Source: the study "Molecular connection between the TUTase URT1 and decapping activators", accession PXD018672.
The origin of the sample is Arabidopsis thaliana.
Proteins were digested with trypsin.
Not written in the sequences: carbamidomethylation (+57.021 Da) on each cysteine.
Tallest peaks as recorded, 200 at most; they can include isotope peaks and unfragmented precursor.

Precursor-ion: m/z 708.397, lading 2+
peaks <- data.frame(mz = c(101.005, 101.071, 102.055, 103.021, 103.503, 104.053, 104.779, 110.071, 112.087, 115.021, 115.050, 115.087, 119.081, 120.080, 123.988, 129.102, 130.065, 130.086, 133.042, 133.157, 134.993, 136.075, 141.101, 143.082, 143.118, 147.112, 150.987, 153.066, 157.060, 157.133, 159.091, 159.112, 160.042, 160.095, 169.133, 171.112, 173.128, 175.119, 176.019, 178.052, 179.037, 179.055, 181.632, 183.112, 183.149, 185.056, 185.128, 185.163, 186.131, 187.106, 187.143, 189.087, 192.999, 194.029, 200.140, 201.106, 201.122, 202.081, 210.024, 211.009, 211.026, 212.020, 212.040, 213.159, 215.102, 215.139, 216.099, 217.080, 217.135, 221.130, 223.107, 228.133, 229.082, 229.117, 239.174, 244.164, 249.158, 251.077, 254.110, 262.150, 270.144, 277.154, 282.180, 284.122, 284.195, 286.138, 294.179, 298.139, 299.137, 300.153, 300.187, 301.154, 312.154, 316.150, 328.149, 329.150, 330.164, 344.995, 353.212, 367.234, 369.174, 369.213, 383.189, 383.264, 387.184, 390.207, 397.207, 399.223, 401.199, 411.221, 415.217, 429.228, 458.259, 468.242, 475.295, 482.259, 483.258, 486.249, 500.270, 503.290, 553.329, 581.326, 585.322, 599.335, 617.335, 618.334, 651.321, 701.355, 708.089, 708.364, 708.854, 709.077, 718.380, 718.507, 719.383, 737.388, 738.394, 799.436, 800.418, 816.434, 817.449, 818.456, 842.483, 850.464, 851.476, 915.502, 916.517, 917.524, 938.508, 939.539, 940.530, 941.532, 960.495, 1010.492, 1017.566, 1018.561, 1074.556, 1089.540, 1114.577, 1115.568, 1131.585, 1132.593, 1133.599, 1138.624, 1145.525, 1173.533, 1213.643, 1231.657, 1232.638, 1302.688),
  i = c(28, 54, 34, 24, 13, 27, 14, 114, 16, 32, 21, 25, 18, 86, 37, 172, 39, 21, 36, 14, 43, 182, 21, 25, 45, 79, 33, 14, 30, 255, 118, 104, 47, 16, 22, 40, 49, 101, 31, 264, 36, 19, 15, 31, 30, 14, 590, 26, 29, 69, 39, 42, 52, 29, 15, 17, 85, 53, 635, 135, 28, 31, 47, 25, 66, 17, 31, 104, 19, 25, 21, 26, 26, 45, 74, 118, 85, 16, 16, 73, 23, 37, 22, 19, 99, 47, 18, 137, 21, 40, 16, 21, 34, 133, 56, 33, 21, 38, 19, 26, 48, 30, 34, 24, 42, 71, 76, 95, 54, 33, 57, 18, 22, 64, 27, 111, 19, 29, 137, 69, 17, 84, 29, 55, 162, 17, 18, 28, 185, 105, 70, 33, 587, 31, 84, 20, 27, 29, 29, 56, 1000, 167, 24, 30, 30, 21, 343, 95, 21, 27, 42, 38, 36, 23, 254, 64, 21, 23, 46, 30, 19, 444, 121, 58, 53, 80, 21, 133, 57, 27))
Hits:
#1 LAVDTVVTNLQSR	99%
Modified residues: none; Calculated monoisotopic mass: 1414.7780 Da; Share of listed intensity explained: 54%; Bond coverage: 12 of 12; Neutral mass: 1414.779 Da; Order taken from the database: none
Ions assigned: Q immonium (101.07); R-NH3 immonium (112.09); AV-CO internal (143.12); a2+ (157.13); AV internal (171.11); TV-CO internal (173.13); y1+ (175.12); TV-H2O internal (183.11); b2+ (185.13); b2+ iso1 (186.13); VD-CO internal (187.11); DT-CO internal (189.09); NL-CO internal (200.14); TV internal (201.12); VD internal (215.10); TN internal (216.10); DT internal (217.08); NL internal (228.13); y2+ (262.15); b3+ (284.20); AVD internal (286.14); VDT-H2O internal (298.14); VDT internal (316.15); AVDT internal (387.18); y3+ (390.21); b4+ (399.22); VDTV internal (415.22); b5-H2O+ (482.26); b5-H2O+ iso1 (483.26); b5+ (500.27); y4+ (503.29); b6-H2O+ (581.33); b6+ (599.34); y5+ (617.34); y5+ iso1 (618.33); y6-NH3+ (701.36); y6+ (718.38); y6+ iso1 (719.38); y7-H2O+ (799.44); y7-NH3+ (800.42); y7+ (817.45); y7+ iso1 (818.46); y8+ (916.52); y8+ iso1 (917.52); y9+ (1017.57); y9+ iso1 (1018.56); y10-H2O+ (1114.58); y10+ (1132.59); y10+ iso1 (1133.60); y11-H2O+ (1213.64); y11+ (1231.66); y12+ (1302.69)